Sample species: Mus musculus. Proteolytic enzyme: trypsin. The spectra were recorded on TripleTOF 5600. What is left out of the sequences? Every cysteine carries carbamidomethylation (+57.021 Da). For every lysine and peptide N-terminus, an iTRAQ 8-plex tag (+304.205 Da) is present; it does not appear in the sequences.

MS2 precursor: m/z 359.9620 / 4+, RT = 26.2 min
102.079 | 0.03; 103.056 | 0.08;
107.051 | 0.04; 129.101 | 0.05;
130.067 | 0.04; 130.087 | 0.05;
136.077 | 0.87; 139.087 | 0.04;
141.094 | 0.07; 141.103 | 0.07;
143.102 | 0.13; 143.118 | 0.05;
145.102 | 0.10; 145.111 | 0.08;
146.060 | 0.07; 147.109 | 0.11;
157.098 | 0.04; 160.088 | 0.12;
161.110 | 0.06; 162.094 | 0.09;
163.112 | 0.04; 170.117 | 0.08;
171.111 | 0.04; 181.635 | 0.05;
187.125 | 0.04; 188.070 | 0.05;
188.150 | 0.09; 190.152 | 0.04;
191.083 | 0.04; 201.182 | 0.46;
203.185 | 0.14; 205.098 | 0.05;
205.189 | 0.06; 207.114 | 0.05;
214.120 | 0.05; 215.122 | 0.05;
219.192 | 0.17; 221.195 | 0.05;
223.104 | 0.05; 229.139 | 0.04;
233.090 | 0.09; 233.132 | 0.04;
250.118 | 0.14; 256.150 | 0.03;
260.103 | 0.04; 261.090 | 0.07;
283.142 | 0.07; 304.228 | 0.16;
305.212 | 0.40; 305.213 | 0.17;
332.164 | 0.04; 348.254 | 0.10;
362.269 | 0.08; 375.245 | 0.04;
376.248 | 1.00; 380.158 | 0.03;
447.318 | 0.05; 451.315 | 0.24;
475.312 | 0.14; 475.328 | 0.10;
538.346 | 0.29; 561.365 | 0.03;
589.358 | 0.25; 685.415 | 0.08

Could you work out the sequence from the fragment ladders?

Neutral mass 1435.819 Da (precursor m/z 359.9620, 4+).

Starting from water plus a proton (19.018), the y series reads from the C-terminus:
y1 451.315: +432.297 = K(+304.21)
y2 538.346: +87.031 = S
y3 685.415: +147.069 = F
From the final y ion to the whole peptide (MH+): 751.41 = a stretch that the mass alone does not identify

b ladder, read from the N-terminal end, beginning with a proton (1.007):
b1 376.248: +375.241 = A with the terminal +304.21
b2 475.312: +99.064 = V
b3 589.358: +114.046 = N

The complement of y 685.415 lies 163.06 from b 589.358: Y

Peptide matched to the spectrum: AVNYFSK, computed mass 1435.828 Da.

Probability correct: 99%
Interpreted peaks: 376.248: b1 | 136.077: imm. Y | 305.212: tag ion | 538.346: y2 | 589.358: b3 | 451.315: y1 | 475.312: b2 | 348.254: a1 | 685.415: y3 | 447.318: a2 | 561.365: a3